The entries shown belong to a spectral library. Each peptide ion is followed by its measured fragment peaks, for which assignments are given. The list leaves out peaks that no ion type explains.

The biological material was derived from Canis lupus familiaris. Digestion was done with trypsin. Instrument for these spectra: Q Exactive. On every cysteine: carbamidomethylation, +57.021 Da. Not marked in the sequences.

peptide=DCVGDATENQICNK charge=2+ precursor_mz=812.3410
129.103 77 y1-H2O
147.113 45 y1
243.108 45 internal NQ
248.070 146 a2
261.156 165 y2
272.124 56 internal VGD
276.065 999 b2
375.133 101 b3
403.175 41 y3-H2O
404.161 95 y3-NH3
421.186 579 y3
432.157 54 b4
529.171 41 b5-H2O
534.271 202 y4
547.184 45 b5
618.223 50 b6
662.330 89 y5
776.369 212 y6
905.416 177 y7
1006.464 271 y8
1060.475 44 y9-NH3
1077.501 210 y9
1192.525 130 y10
1231.546 51 y11-H2O
1232.530 68 y11-NH3
1249.547 548 y11
1348.621 118 y12
Posterior probability: 0.99

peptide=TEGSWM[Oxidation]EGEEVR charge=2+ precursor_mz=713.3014
159.092 123 immonium W
175.119 395 y1
203.102 999 a2
213.086 148 b2-H2O
231.097 835 b2
274.187 357 y2
288.118 170 b3
403.229 185 y3
526.233 114 y8²⁺
589.297 481 y5
718.335 755 y6
801.375 374 y7-CH4SO
865.375 515 y7
987.453 155 y8-CH4SO
1051.451 336 y8
1131.505 592 y10-CH4SO
1195.497 478 y10
Posterior probability: 0.99

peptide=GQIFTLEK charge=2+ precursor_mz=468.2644
120.080 539 immonium F
147.113 155 y1
169.060 477 b2-NH3
186.088 999 b2
276.154 163 y2
389.237 155 y3
637.353 280 y5
750.443 542 y6
Posterior probability: 0.99

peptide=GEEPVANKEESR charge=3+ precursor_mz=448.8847
159.077 813 a2
175.119 116 y1
187.071 999 b2
262.151 395 y2
324.671 97 y5²⁺
391.194 163 y3
408.698 102 y7-NH3²⁺
417.208 306 y7²⁺
466.747 138 y8²⁺
515.269 732 y9²⁺
520.238 191 y4
570.790 544 y10-H2O²⁺
648.339 140 y5
762.374 180 y6
833.412 693 y7
Posterior probability: 0.99

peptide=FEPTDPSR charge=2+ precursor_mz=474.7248
120.081 812 immonium F
171.112 122 internal PT-CO
175.119 225 y1
199.107 158 internal PT
227.102 68 internal EP
249.123 598 a2
277.118 228 b2
314.134 65 internal PTD
336.669 649 y6²⁺
359.204 999 y3
374.175 262 b3
575.280 227 y5
672.330 848 y6
Posterior probability: 0.98

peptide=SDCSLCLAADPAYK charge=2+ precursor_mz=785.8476
133.042 266 immonium C(cam)
169.097 57 internal PA
203.067 50 b2
310.176 191 y2
332.163 60 internal PAY
343.142 59 internal CSL-H2O
361.154 58 internal CSL
363.097 78 b3
478.266 999 y4
545.200 54 b5-H2O
593.293 74 y5
664.331 196 y6
735.368 407 y7
848.456 262 y8
1008.484 455 y9
1208.608 89 y11
Posterior probability: 0.99